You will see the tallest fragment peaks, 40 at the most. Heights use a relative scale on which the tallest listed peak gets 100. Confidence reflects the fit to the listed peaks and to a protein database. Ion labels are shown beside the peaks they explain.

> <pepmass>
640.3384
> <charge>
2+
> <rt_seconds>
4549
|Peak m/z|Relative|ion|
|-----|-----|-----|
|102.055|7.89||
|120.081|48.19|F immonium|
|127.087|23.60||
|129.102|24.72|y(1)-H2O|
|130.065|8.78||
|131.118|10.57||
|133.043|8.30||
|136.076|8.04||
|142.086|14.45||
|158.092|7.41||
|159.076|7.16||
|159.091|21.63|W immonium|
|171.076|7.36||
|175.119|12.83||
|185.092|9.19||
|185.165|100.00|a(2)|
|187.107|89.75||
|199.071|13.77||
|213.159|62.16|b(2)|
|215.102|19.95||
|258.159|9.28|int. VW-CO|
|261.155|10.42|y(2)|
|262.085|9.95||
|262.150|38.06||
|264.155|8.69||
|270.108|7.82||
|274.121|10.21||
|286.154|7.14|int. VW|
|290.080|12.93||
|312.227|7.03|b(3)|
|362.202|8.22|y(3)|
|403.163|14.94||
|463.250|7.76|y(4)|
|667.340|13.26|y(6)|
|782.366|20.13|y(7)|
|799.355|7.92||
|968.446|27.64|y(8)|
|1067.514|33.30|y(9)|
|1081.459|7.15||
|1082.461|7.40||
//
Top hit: VIVWDGFTTNK
Chance of being right: 0.99
Chemical formula: C60H90N14O17; Precursor error: +1.1 ppm; Explained intensity: 52%; Backbone bonds with an ion: 7 of 10; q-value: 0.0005; Protein's organism: Brugia malayi; Observed mass: 1278.662 Da

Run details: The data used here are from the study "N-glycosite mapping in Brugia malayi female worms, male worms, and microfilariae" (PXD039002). organism=Brugia malayi. Sample details: material: microfilariae; time: microfilariae; treatment: PNGase F deglycosylation in 18O water; extract: total tryptic peptides (no enrichment). Digested with trypsin. Peptides were fragmented with HCD and the spectra were recorded on Q Exactive.